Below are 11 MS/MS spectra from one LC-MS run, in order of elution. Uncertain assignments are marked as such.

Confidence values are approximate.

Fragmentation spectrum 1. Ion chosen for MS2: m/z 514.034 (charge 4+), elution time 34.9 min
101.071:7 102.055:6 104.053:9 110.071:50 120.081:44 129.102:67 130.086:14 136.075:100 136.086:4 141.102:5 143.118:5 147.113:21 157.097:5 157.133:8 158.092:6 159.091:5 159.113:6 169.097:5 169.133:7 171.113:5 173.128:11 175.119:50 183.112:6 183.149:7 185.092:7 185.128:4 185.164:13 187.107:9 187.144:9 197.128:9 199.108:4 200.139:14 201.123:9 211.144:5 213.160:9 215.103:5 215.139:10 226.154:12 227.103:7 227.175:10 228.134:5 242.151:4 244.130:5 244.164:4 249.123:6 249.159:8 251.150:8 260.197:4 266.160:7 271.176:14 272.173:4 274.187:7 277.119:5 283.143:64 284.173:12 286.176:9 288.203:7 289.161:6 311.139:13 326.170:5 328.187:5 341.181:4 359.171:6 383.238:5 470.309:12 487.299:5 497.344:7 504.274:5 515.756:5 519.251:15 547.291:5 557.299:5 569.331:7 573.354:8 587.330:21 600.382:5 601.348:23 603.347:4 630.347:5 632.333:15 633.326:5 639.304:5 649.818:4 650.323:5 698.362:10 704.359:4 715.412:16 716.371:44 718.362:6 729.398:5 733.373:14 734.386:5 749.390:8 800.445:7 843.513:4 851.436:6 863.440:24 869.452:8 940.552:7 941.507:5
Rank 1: KDVIVAKDEIAHTLTENR selected as M+1, 90%
Modifications: none
Bonds covered: 8 of 17
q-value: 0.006
From protein: non-specific serine/threonine protein kinase (A0A6C0SMX4)
Position in protein: 177-194
Peak annotations: 102.055 -> immonium E; 110.071 -> immonium H; 158.092 -> y1-NH3; 175.119 -> y1; 227.103 -> b2-NH3; 244.130 -> b2; 289.161 -> y2; 326.170 -> b3-NH3; 519.251 -> y4; 632.333 -> y5; 649.818 -> y11 2+; 650.323 -> y11 2+ M+1; 733.373 -> y6; 749.390 -> y13 2+

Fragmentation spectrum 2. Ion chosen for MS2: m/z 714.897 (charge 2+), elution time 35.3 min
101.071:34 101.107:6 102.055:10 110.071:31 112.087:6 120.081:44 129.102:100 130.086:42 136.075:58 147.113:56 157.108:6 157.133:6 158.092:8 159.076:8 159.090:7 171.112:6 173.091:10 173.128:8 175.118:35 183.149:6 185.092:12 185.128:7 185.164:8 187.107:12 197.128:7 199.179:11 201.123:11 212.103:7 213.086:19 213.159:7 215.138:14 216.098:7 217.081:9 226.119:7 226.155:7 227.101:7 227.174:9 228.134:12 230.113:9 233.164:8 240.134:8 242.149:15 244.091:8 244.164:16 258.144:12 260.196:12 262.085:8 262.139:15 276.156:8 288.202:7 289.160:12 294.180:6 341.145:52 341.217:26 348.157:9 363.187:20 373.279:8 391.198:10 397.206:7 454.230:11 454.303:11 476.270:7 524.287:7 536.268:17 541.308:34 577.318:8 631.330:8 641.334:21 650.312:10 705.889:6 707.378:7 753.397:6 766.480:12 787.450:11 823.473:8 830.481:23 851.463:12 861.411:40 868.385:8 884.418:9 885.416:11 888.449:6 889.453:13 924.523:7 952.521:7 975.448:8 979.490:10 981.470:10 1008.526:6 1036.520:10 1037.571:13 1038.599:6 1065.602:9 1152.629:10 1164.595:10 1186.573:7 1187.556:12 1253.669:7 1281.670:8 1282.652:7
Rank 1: DRLQQPLTLSEK selected as M+1, 98%
Modifications: none
Bonds covered: 6 of 11
From protein: Aconitate hydratase, mitochondrial (A0A6G6CSZ8)
Position in protein: 59-70
Peak annotations: 101.071 -> immonium Q; 101.107 -> immonium K; 102.055 -> immonium E; 112.087 -> immonium R-NH3; 129.102 -> y1-H2O; 130.086 -> y1-NH3; 147.113 -> y1; 258.144 -> y2-H2O; 276.156 -> y2; 363.187 -> y3; 476.270 -> y4; 577.318 -> y5; 641.334 -> b5; 705.889 -> parent-NH3 2+; 787.450 -> y7; 823.473 -> a7; 851.463 -> b7; 924.523 -> a8; 952.521 -> b8; 1065.602 -> b9; 1152.629 -> b10; 1281.670 -> b11

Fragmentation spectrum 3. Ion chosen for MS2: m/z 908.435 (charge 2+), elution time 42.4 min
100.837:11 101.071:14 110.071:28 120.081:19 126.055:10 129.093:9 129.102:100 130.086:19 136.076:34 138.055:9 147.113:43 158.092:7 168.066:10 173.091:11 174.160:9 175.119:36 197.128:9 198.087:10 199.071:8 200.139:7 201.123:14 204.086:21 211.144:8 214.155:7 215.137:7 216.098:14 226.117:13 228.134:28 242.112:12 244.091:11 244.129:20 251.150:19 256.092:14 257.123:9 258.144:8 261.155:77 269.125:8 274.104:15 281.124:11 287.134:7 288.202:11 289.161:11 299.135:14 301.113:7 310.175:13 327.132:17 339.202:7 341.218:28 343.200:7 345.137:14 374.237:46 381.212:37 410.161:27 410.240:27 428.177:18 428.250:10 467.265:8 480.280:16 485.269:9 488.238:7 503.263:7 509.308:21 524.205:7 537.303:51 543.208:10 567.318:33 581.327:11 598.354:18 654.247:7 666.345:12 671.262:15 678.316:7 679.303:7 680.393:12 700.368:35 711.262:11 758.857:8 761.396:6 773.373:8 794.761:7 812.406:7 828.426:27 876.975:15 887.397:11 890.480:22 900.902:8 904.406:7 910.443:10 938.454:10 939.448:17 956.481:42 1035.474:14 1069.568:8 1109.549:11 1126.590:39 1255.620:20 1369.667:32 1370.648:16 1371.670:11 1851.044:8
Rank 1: EGSATNEGIQQYYINK selected as M+1, 99%
Modifications: none
Bonds covered: 13 of 15
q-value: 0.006
From protein: 26S proteasome regulatory subunit 8 (A0A3S8NV44)
Position in protein: 9-24
Peak annotations: 101.071 -> immonium Q; 129.102 -> y1-H2O; 130.086 -> y1-NH3; 136.076 -> immonium Y; 147.113 -> y1; 198.087 -> GSA-H2O internal; 216.098 -> GSA internal; 244.129 -> y2-NH3; 256.092 -> b3-H2O; 261.155 -> y2; 269.125 -> ATN-H2O internal; 274.104 -> b3; 287.134 -> ATN internal; 301.113 -> NEG internal; 327.132 -> b4-H2O; 345.137 -> b4; 374.237 -> y3; 428.177 -> b5-H2O; 537.303 -> y4; 543.208 -> b6-NH3; 671.262 -> b7-H2O; 700.368 -> y5; 828.426 -> y6; 939.448 -> y7-NH3; 956.481 -> y7; 1069.568 -> y8; 1109.549 -> y9-NH3; 1126.590 -> y9; 1255.620 -> y10; 1369.667 -> y11

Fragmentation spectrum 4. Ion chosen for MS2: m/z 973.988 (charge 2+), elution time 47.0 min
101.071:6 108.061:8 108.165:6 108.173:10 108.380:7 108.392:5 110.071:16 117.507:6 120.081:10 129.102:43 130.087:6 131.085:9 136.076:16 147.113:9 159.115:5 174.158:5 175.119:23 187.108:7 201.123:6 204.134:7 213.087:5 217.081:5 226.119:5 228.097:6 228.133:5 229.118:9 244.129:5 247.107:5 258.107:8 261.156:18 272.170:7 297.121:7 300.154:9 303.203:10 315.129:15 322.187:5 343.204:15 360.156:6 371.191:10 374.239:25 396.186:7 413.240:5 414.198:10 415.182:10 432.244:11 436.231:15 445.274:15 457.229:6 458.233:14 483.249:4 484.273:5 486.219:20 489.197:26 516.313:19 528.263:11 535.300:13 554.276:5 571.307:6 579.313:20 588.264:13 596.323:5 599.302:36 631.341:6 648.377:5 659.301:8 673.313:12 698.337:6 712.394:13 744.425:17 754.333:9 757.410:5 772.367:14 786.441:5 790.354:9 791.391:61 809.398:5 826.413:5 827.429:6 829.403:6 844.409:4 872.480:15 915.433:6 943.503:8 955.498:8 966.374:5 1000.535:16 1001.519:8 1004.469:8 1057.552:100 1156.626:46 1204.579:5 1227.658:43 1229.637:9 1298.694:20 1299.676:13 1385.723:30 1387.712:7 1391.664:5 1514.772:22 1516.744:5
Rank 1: GSTSVESAAVGGASHLVNFR selected as M+1, 99%
Modifications: none
Bonds covered: 14 of 19
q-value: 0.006
From protein: Nicotinamide phosphoribosyltransferase (A0A6C0SLC5)
Position in protein: 181-200
Peak annotations: 110.071 -> immonium H; 120.081 -> immonium F; 175.119 -> y1; 228.097 -> b3-H2O; 228.133 -> AVG internal; 315.129 -> b4-H2O; 322.187 -> y2; 414.198 -> b5-H2O; 436.231 -> y3; 535.300 -> y4; 648.377 -> y5; 790.354 -> b9; 872.480 -> y7; 943.503 -> y8; 1000.535 -> y9; 1057.552 -> y10; 1156.626 -> y11; 1227.658 -> y12; 1298.694 -> y13; 1385.723 -> y14; 1514.772 -> y15

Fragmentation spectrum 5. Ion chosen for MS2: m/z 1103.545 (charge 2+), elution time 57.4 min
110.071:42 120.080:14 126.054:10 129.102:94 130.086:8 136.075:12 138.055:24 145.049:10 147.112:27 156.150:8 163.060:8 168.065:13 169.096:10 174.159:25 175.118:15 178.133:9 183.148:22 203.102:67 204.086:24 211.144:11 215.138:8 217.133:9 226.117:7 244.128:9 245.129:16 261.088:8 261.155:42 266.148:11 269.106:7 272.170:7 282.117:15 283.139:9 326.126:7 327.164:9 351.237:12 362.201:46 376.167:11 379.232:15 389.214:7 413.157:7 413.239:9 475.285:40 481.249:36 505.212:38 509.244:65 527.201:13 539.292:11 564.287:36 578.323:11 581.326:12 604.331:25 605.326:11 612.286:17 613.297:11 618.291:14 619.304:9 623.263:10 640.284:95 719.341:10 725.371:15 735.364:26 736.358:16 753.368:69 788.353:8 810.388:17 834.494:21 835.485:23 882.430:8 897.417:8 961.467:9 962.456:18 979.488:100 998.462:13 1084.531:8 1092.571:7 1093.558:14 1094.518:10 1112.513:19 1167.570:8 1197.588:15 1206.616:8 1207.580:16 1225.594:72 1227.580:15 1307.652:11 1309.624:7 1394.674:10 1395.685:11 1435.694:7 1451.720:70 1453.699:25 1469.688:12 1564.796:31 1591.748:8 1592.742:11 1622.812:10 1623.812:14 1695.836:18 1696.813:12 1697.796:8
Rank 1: INSGHMIGSTNLPFMELTNK selected as M+2, 99%
Modifications: none
Bonds covered: 15 of 19
From protein: Thiosulfate/3-mercaptopyruvate sulfurtransferase (A0A6C0SMR9)
Position in protein: 195-214
Peak annotations: 110.071 -> immonium H; 120.080 -> immonium F; 129.102 -> y1-H2O; 130.086 -> y1-NH3; 147.112 -> y1; 183.148 -> LP-CO internal; 211.144 -> LP internal; 215.138 -> LT internal; 244.128 -> y2-NH3; 245.129 -> MI internal; 261.088 -> ME internal; 261.155 -> y2; 269.106 -> HM internal; 282.117 -> SGH internal; 326.126 -> GHM internal; 362.201 -> y3; 376.167 -> PFM internal; 413.157 -> SGHM internal; 475.285 -> y4; 481.249 -> a5; 505.212 -> PFME internal; 509.244 -> b5; 604.331 -> y5; 612.286 -> a6; 613.297 -> b12 2+; 618.291 -> PFMEL internal; 623.263 -> b6-NH3; 640.284 -> b6; 719.341 -> PFMELT internal; 725.371 -> a7; 735.364 -> y6; 753.368 -> b7; 810.388 -> b8; 882.430 -> y7; 897.417 -> b9; 962.456 -> y8-NH3; 979.488 -> y8; 998.462 -> b10; 1092.571 -> y9; 1112.513 -> b11; 1206.616 -> y10; 1207.580 -> b12-H2O; 1225.594 -> b12; 1307.652 -> y11; 1451.720 -> y13; 1564.796 -> y14; 1695.836 -> y15

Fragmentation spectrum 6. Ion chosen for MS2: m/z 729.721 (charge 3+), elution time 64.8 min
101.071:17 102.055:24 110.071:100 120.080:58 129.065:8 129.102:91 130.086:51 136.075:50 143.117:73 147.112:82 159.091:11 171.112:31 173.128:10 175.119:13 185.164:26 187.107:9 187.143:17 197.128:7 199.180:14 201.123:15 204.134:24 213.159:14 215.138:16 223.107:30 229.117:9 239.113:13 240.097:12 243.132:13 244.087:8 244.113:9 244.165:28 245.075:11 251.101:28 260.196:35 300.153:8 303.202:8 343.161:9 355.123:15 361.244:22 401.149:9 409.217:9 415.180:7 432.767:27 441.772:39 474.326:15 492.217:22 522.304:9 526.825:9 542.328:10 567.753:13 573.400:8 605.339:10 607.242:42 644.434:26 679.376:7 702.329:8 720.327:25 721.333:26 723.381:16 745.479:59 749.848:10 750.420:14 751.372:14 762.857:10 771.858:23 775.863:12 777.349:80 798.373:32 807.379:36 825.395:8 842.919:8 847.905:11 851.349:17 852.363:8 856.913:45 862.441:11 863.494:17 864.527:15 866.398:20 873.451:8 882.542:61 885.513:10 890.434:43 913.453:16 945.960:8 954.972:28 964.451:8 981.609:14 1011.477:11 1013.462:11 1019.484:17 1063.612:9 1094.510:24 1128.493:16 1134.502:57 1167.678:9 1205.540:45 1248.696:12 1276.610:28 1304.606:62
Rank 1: RYGDDLGLEDAVHTAVLTLK selected as M+1, 99%
Modifications: none
Bonds covered: 16 of 19
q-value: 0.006
From protein: Proteasome subunit alpha type (A0A3Q8QF12)
Position in protein: 176-195
Peak annotations: 102.055 -> immonium E; 110.071 -> immonium H; 129.102 -> y1-H2O; 130.086 -> y1-NH3; 136.075 -> immonium Y; 143.117 -> LG-CO internal; 147.112 -> y1; 171.112 -> LG internal; 185.164 -> VL-CO internal; 187.143 -> LT-CO internal; 197.128 -> LT-H2O internal; 201.123 -> DL-CO internal; 213.159 -> VL internal; 215.138 -> LT internal; 229.117 -> DL internal; 239.113 -> HT internal; 243.132 -> LE internal; 245.075 -> ED internal; 260.196 -> y2; 300.153 -> GLE internal; 361.244 -> y3; 409.217 -> AVHT internal; 415.180 -> GLED internal; 432.767 -> y8-H2O 2+; 441.772 -> y8 2+; 474.326 -> y4; 492.217 -> b4; 526.825 -> y10 2+; 567.753 -> b10 2+; 573.400 -> y5; 607.242 -> b5; 644.434 -> y6; 720.327 -> b6; 721.333 -> b13 2+; 723.381 -> parent-H2O 3+; 745.479 -> y7; 762.857 -> b14-H2O 2+; 771.858 -> b14 2+; 777.349 -> b7; 798.373 -> b15-H2O 2+; 807.379 -> b15 2+; 847.905 -> b16-H2O 2+; 856.913 -> b16 2+; 862.441 -> a8; 864.527 -> y8-H2O; 882.542 -> y8; 890.434 -> b8; 913.453 -> b17 2+; 954.972 -> b18-H2O 2+; 981.609 -> y9; 1019.484 -> b9; 1134.502 -> b10; 1167.678 -> y11; 1205.540 -> b11; 1276.610 -> a12; 1304.606 -> b12

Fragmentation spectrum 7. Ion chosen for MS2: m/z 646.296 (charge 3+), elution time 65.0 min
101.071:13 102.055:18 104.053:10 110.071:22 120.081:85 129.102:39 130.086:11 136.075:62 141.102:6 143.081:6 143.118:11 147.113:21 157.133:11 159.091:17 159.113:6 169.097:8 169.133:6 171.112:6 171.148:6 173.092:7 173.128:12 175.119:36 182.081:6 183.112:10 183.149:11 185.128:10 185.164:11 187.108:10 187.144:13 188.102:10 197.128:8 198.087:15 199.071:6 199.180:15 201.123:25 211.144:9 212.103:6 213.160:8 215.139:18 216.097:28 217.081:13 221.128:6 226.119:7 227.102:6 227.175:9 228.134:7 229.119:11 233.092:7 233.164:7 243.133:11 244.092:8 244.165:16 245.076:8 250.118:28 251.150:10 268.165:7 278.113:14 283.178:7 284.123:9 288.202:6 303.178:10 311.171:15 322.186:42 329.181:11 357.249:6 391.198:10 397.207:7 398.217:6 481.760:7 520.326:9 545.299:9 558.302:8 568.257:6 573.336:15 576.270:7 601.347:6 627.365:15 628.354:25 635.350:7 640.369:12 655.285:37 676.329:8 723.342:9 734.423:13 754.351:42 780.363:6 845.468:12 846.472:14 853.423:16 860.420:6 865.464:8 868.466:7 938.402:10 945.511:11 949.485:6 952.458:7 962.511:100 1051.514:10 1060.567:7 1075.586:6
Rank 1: NYIGYTEDQVVSMDFR, 99%
Modifications: none
Bonds covered: 8 of 15
From protein: Glyceraldehyde-3-phosphate dehydrogenase (A0A6C0SMU3)
Position in protein: 335-350
Peak annotations: 101.071 -> immonium Q; 102.055 -> immonium E; 104.053 -> immonium M; 120.081 -> immonium F; 136.075 -> immonium Y; 175.119 -> y1; 250.118 -> a2; 278.113 -> b2; 322.186 -> y2; 391.198 -> b3; 568.257 -> y4; 655.285 -> y5; 754.351 -> y6; 853.423 -> y7

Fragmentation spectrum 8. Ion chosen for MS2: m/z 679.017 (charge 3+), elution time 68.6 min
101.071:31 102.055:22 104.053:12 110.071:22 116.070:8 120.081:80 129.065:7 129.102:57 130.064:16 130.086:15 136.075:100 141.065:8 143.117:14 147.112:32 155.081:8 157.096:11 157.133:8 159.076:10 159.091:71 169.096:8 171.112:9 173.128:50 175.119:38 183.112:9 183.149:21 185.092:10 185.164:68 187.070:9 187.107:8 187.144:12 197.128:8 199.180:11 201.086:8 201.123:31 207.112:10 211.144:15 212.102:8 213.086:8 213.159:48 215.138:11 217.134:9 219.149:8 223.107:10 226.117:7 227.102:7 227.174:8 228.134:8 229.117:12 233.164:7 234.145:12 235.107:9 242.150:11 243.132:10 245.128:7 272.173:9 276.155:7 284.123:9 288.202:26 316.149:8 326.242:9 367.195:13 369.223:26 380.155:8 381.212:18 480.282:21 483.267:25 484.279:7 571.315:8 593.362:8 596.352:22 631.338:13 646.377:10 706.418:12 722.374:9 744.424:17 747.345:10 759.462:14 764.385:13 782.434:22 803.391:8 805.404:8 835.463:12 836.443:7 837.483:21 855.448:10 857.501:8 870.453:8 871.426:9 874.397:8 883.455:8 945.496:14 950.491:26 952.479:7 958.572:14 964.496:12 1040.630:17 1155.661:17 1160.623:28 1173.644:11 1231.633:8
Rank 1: AGGSAASMLQPLLDNQIGYK selected as M+1, 75%
Peak annotations: 101.071 -> a2; 104.053 -> immonium M; 129.065 -> b2; 129.102 -> y1-H2O; 130.086 -> y1-NH3; 136.075 -> immonium Y; 147.112 -> y1; 367.195 -> y3; 480.282 -> y4; 722.374 -> y6; 874.397 -> b10; 950.491 -> y8; 1160.623 -> y10

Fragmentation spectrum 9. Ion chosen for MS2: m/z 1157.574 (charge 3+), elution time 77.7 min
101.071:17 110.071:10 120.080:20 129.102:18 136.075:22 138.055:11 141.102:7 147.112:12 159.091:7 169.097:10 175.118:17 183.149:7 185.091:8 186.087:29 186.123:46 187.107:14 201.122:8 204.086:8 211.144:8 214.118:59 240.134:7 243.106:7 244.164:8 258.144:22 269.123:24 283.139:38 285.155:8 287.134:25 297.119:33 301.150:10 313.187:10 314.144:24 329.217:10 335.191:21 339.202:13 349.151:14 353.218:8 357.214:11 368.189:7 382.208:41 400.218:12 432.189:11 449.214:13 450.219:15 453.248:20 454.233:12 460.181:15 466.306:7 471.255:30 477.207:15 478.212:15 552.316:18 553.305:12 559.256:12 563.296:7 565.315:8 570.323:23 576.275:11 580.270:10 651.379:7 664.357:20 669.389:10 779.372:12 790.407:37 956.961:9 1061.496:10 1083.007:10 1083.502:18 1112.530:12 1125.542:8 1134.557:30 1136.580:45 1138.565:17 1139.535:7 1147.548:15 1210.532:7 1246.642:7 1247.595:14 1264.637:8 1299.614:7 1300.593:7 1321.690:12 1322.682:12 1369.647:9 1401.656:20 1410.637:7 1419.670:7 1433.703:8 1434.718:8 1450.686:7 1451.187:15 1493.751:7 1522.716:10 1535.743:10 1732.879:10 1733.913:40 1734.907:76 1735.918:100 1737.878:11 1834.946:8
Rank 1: NVSVAVVGGGQDLVM(ox)YEDDKVQPFLETLDSTK selected as M+1, 70%; NVSVAVVGGGQDLVM(ox)YEDDKVQ(deam)PFLETLDSTK, 10%; NVSVAVVGGGQ(deam)DLVM(ox)YEDDKVQPFLETLDSTK, 10%
From protein: Proteasome subunit alpha type (A0A3Q8QF33)
Position in protein: 209-240
Peak annotations (first sequence): 101.071 -> immonium Q; 120.080 -> immonium F; 129.102 -> y1-H2O; 136.075 -> immonium Y; 147.112 -> y1; 186.123 -> a2; 214.118 -> b2; 240.134 -> SVA-H2O internal; 243.106 -> GGQ internal; 258.144 -> SVA internal; 283.139 -> b3-H2O; 301.150 -> b3; 313.187 -> VVGG internal; 335.191 -> y3; 357.214 -> VSVA internal; 382.208 -> b4-H2O; 400.218 -> b4; 450.219 -> y4; 453.248 -> b5-H2O; 454.233 -> b5-NH3; 471.255 -> b5; 552.316 -> b6-H2O; 563.296 -> y5; 570.323 -> b6; 651.379 -> b7-H2O; 669.389 -> b7; 1450.686 -> y26 2+; 1451.187 -> y26 2+ M+1; 1535.743 -> y28 2+

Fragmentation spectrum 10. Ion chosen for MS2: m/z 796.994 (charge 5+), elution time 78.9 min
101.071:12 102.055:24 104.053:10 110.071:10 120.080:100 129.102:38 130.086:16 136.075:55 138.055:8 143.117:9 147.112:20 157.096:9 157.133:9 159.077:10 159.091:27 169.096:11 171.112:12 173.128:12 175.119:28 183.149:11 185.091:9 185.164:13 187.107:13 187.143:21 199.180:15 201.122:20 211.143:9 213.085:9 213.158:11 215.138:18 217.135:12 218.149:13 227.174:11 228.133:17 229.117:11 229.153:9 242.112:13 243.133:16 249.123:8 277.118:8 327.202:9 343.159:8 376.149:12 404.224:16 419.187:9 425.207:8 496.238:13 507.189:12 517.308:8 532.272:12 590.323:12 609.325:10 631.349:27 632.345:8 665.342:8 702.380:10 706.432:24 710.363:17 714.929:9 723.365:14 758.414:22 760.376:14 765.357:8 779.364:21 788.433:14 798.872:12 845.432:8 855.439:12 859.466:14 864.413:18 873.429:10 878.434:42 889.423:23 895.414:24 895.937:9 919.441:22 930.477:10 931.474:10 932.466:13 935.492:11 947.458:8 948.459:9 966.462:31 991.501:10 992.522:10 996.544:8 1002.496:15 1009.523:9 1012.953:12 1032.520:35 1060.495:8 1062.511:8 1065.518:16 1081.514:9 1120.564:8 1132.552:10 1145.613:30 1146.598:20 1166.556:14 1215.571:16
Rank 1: AMSRPFGTALLIGGVDDDGPQLWHLDPSGTYTLYDAK selected as M+3, 85%
Modifications: none
Bonds covered: 11 of 36
From protein: Proteasome subunit alpha type (A0A3Q8QFZ6)
Position in protein: 134-170
Peak annotations: 101.071 -> immonium Q; 104.053 -> immonium M; 110.071 -> immonium H; 120.080 -> immonium F; 129.102 -> y1-H2O; 130.086 -> y1-NH3; 136.075 -> immonium Y; 147.112 -> y1; 159.091 -> immonium W; 201.122 -> y2-NH3; 218.149 -> y2; 228.133 -> IGG internal; 242.112 -> PSG internal; 327.202 -> IGGV internal; 343.159 -> PSGT internal; 496.238 -> y4; 609.325 -> y5; 710.363 -> y6; 855.439 -> y7-H2O; 873.429 -> y7; 919.441 -> b9; 931.474 -> y16-H2O 2+; 1032.520 -> b10; 1081.514 -> y19 2+; 1145.613 -> b11; 1215.571 -> y11

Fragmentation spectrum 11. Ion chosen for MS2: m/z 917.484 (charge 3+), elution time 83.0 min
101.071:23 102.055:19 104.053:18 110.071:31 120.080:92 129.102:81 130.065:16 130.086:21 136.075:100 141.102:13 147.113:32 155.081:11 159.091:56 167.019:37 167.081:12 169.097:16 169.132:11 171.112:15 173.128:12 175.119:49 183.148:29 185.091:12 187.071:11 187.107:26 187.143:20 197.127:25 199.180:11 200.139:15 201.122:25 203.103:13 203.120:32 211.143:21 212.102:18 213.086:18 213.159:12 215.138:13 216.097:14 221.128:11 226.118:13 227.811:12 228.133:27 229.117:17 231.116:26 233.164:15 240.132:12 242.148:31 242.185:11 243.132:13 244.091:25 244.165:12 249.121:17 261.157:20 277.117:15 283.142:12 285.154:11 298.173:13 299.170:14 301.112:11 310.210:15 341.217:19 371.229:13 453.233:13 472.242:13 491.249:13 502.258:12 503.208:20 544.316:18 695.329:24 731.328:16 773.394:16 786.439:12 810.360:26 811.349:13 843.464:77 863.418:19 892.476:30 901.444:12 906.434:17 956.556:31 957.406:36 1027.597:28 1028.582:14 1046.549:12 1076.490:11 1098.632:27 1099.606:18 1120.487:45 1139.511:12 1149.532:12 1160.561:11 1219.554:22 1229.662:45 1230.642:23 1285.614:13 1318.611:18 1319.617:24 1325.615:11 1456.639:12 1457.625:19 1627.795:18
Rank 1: LKEPDPNPSVTNNIMAAIGELAQVAR selected as M+2, 65%; LKEPDPNPSVTN(deam)NIMAAIGELAQVAR selected as M+1, 10%; LKEPDPNPSVTNN(deam)IMAAIGELAQVAR selected as M+1, 5%
From protein: Serine/threonine-protein kinase TOR (A0A6C0SLH3)
Position in protein: 769-794
Peak annotations (first sequence): 101.071 -> immonium Q; 102.055 -> immonium E; 104.053 -> immonium M; 175.119 -> y1; 242.185 -> b2; 371.229 -> b3; 544.316 -> y5; 695.329 -> b13-NH3 2+; 786.439 -> y7; 843.464 -> y8; 956.556 -> y9; 1027.597 -> y10; 1098.632 -> y11; 1229.662 -> y12

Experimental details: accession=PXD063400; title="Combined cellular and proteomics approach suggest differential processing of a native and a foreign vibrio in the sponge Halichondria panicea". The sample under study is from Halichondria panicea. Conditions of this sample: material: dissociated sponge cells. Proteolysis was carried out with trypsin. Mass spectrometer: Q Exactive Plus. Fragmentation method: HCD.